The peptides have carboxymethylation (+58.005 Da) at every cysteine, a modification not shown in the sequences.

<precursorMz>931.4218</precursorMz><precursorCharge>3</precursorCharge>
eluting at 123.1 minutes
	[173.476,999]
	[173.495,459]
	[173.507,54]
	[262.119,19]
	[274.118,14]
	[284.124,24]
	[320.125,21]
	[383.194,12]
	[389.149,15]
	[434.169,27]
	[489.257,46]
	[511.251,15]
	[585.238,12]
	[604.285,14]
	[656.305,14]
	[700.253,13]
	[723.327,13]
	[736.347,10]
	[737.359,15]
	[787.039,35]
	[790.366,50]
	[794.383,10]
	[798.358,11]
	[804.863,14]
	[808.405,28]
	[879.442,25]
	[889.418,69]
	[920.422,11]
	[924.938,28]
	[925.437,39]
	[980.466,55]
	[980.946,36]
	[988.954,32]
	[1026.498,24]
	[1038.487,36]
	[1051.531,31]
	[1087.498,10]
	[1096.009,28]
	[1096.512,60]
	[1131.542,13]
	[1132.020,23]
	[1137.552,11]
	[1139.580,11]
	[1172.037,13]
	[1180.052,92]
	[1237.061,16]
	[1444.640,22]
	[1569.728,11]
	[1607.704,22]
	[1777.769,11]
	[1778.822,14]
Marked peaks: 489.257: y3, 604.285: y4, 790.366: y5, 889.418: y6, 1026.498: y7, 1139.580: y8, 1444.640: y11, 1607.704: y12, 924.938: y15(2+), 988.954: y16(2+), 1038.487: y17(2+), 1096.009: y18(2+), 1131.542: y19(2+), 1180.052: y20(2+), 1237.061: y21(2+), 320.125: b3, 434.169: b4, 1087.498: y18-NH3(2+), 585.238: b6-NH3, 700.253: b7-NH3, 925.437: parent-H2O(3+), 284.124: internal PAD, 383.194: internal PADV, 511.251: internal PADVQ, 1096.512: y18(2+) M+1
Putative peptide: DGFNPADVQAGLYGSCLHVWDWQR (99%)
Modified residues: only the fixed ones; Mass error: -0.5 ppm; Matched intensity: 27%; Bonds covered: 15 of 23; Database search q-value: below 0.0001; Neutral mass: 2791.244 Da

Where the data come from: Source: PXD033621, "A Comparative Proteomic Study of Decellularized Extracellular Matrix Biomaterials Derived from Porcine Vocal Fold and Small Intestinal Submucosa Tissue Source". This one is from Sus scrofa. Sample details: material: vocal fold; treatment: native (not decellularized). Digest: trypsin. Instrument used: Orbitrap Fusion.